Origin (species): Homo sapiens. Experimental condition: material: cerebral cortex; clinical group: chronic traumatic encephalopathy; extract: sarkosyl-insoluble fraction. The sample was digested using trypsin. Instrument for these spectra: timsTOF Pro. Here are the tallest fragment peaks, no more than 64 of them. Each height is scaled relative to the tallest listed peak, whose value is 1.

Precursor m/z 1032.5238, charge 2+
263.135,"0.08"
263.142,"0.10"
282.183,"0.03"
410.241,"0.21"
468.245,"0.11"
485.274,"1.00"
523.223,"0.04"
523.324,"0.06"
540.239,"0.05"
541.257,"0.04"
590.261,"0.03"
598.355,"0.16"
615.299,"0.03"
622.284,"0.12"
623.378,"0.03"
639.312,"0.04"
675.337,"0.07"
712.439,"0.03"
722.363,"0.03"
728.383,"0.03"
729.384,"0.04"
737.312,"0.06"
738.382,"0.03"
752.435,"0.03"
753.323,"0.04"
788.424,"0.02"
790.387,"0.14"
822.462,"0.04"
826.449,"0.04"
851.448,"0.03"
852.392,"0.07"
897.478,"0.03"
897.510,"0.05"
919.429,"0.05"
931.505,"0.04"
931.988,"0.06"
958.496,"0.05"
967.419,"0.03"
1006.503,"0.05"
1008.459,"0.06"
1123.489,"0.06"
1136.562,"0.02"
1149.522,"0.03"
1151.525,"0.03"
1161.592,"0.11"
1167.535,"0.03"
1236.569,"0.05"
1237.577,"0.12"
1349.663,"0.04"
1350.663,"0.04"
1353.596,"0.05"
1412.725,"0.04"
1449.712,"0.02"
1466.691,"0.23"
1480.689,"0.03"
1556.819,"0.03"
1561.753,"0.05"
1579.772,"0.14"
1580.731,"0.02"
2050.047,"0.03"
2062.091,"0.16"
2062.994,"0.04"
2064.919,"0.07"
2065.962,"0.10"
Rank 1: MVPDFYVDSIADLLPALQG
Assignment confidence: 90%
Elemental formula: C95H146N20O29S
Calculated mass: 2063.0285 Da
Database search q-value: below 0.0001
Protein: Glycerol-3-phosphate phosphatase (PGP, A6NDG6)
Species: Homo sapiens
Fragment annotation:
- y5, 485.274
- y6, 598.355
- y9, 897.510
- b5, 590.261
- b6, 753.323
- b7, 852.392
- b8, 967.419
- b10, 1167.535
- b12, 1353.596
- b13, 1466.691
- b14, 1579.772
- y5-17, 468.245
- b10-18, 1149.522
- b14-18, 1561.753
- internal-LPA, 282.183
- internal-PALQ, 410.241
- internal-PDFYV, 622.284
- internal-PDFYVD, 737.312